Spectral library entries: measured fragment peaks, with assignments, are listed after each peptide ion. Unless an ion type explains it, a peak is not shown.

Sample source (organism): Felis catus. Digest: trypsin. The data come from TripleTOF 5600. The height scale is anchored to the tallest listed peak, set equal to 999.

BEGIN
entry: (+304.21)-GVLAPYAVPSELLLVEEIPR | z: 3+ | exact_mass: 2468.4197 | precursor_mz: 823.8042
peak_mz | Relative | label
:-: | :-: | :-:
136.076 | 72 | Imm-Y
157.096 | 43 | PS-CO internal
167.081 | 89 | PS-H2O internal
175.119 | 118 | y1
185.091 | 69 | PS internal
233.128 | 98 | PY-CO internal
255.144 | 114 | y2-NH3
259.093 | 55 | EE internal
261.124 | 100 | PY internal
272.172 | 212 | y2
296.124 | 191 | PSE-H2O internal
314.135 | 234 | PSE internal
332.163 | 117 | APY internal
362.234 | 145 | b1
385.255 | 104 | y3
427.222 | 128 | PSEL internal
433.304 | 126 | a2
461.301 | 315 | b2
514.298 | 128 | y4
540.307 | 106 | PSELL internal
546.392 | 52 | a3
574.383 | 507 | b3
643.347 | 77 | y5
645.420 | 999 | b4
653.383 | 43 | PSELLL internal
742.415 | 215 | y6
742.478 | 67 | b5
855.478 | 134 | y15-H2O²⁺
855.503 | 201 | y7
905.528 | 163 | b6
968.565 | 110 | y8
976.586 | 293 | b7
1075.636 | 395 | b8
1081.648 | 47 | y9
1297.737 | 58 | y11
1394.805 | 352 | y12
END
Confidence: 0.90

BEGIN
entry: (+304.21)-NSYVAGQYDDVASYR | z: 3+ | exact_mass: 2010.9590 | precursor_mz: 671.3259
peak_mz | Relative | label
:-: | :-: | :-:
129.066 | 125 | AG internal
136.076 | 999 | Imm-Y
158.093 | 80 | y1-NH3
175.119 | 231 | y1
186.087 | 131 | GQ internal
223.107 | 129 | SY-CO internal
251.104 | 85 | SY internal
279.098 | 56 | YD internal
321.154 | 103 | y2-NH3
330.130 | 71 | DDV internal
338.183 | 64 | y2
394.125 | 135 | YDD internal
408.187 | 71 | y3-NH3
419.260 | 382 | b1
425.216 | 161 | y3
478.297 | 99 | a2
488.273 | 407 | b2-H2O
496.250 | 345 | y4
506.284 | 702 | b2
595.325 | 587 | y5
641.350 | 301 | a3
651.334 | 410 | b3-H2O
669.350 | 785 | b3
692.344 | 58 | y6-H2O
710.358 | 265 | y6
740.426 | 78 | a4
768.410 | 285 | b4
825.375 | 212 | y7
839.468 | 79 | b5
988.424 | 568 | y8
1116.500 | 58 | y9
1173.512 | 102 | y10
1244.565 | 68 | y11
END
Confidence: 0.99

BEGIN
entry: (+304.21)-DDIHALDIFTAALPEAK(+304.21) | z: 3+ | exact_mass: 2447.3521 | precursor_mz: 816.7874
peak_mz | Relative | label
:-: | :-: | :-:
110.073 | 527 | Imm-H
393.210 | 249 | b4²⁺
420.239 | 186 | b1
451.316 | 999 | y1
522.349 | 127 | y2
535.263 | 372 | b2
648.342 | 218 | b3
723.383 | 107 | b10²⁺
748.452 | 697 | y4
856.443 | 159 | b5
932.563 | 92 | y6
969.517 | 102 | b6
1084.553 | 681 | b7
1169.637 | 100 | a8
1197.648 | 180 | b8
1344.691 | 105 | b9
1427.729 | 306 | b10-H2O
1498.785 | 100 | b11-H2O
END
Confidence: 0.99

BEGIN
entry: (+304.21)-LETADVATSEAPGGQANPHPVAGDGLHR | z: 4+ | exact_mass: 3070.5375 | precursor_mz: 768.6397
peak_mz | Relative | label
:-: | :-: | :-:
102.055 | 100 | Imm-E
110.073 | 117 | Imm-H
175.121 | 289 | y1
207.125 | 108 | PH-CO internal
235.120 | 101 | PH internal
288.117 | 147 | TAD internal
411.199 | 223 | QANP internal
482.282 | 600 | y4
525.243 | 140 | PGGQAN internal
547.339 | 308 | b2
719.413 | 126 | b4
725.379 | 182 | y7
763.384 | 147 | y15²⁺
831.914 | 124 | y17-NH3²⁺
834.447 | 999 | b5
904.464 | 159 | y9-NH3
921.494 | 937 | y9
933.523 | 523 | b6
1004.552 | 131 | b7
1105.603 | 195 | b8
1155.587 | 645 | y11
1174.617 | 89 | b9-H2O
1582.797 | 162 | y16
1679.842 | 169 | y17
END
Confidence: 0.99

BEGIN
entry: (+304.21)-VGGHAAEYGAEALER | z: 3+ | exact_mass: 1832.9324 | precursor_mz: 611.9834
peak_mz | Relative | label
:-: | :-: | :-:
110.073 | 999 | Imm-H
136.077 | 190 | Imm-Y
158.089 | 82 | y1-NH3
175.120 | 330 | y1
258.111 | 99 | GAE internal
266.126 | 65 | GHA internal
287.139 | 75 | y2-NH3
329.147 | 70 | GAEA internal
404.282 | 272 | b1
461.304 | 676 | b2
488.281 | 212 | y4
617.337 | 70 | y5
688.349 | 58 | y6
745.386 | 331 | y7
797.449 | 120 | b6
898.503 | 72 | a7
908.462 | 201 | y8
908.494 | 61 | b7-H2O
926.503 | 145 | b7
1037.503 | 70 | y9
1146.599 | 66 | b9
END
Confidence: 0.99